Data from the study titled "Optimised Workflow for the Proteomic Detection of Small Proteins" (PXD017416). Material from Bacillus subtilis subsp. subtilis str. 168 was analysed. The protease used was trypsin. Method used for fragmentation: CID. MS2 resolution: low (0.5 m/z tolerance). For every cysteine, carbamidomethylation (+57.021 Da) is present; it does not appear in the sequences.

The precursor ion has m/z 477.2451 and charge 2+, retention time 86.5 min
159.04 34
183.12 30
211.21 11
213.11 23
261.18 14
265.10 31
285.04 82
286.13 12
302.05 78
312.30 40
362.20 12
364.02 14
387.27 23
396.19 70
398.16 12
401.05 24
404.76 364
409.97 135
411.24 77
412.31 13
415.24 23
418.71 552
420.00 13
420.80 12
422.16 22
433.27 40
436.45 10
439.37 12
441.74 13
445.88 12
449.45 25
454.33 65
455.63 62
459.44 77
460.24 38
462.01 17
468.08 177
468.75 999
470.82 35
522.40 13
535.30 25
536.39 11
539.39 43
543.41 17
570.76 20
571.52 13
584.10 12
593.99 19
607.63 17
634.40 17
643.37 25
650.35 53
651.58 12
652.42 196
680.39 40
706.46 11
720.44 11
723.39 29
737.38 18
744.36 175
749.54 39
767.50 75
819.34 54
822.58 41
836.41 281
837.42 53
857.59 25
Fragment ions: b2-17 at 285.04, b2 at 302.05, a3 at 387.27, b7-18^2+ at 409.97, y4 at 411.24, y4 isotope at 412.31, b3 at 415.24, b7^2+ at 418.71, parent-18^2+ at 468.08, y5 at 539.39, y6 at 652.42, b5 at 680.39, y7 at 767.50, b7-17 at 819.34, b7 at 836.41, b7 isotope at 837.42
First choice: WDLQHGVV (confidence 0.99)
Modified residues: none; Chemical formula: C44H64N12O12; Monoisotopic mass: 952.4767 Da; Error: -1.1 ppm; Cleavages seen: 6 of 7; From protein: Glyoxal reductase (yvgN, O32210); Position in protein: 221-228; Species: Bacillus subtilis; Observed mass: 952.476 Da